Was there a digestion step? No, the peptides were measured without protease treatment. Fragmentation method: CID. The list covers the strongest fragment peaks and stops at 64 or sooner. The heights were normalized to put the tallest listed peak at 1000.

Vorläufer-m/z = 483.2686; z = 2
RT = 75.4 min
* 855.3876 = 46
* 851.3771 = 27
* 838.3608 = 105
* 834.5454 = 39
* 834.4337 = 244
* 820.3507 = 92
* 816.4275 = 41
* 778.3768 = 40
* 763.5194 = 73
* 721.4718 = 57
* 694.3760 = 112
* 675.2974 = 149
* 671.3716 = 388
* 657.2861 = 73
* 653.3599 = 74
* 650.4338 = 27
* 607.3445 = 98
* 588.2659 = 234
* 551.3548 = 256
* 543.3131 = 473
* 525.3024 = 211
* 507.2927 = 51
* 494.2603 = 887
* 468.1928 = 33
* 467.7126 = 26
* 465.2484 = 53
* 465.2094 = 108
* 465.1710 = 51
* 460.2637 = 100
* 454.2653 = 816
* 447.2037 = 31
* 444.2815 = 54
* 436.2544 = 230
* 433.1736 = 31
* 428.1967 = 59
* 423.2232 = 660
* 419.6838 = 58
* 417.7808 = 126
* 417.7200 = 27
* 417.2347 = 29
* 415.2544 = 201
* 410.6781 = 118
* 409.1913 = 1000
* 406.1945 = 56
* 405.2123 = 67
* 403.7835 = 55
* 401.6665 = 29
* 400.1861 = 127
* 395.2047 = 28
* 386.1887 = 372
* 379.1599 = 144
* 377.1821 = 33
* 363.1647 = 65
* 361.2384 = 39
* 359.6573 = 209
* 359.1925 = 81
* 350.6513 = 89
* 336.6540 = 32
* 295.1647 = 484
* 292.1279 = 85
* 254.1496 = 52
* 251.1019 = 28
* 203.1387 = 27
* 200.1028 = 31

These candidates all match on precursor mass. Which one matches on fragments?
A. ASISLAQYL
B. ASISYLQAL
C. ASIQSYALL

A.

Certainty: 99%
Peak assignments:
- internal AQ, 200.1028
- b3-H2O, 254.1496
- internal QY, 292.1279
- y2, 295.1647
- b4, 359.1925
- internal AQY, 363.1647
- y3-H2O, 405.2123
- y3-NH3, 406.1945
- y3, 423.2232
- b5-H2O, 454.2653
- y4, 494.2603
- b6-H2O, 525.3024
- b6, 543.3131
- y5, 607.3445
- b7-H2O, 653.3599
- b7, 671.3716
- y6, 694.3760
- b8-H2O, 816.4275
- b8, 834.4337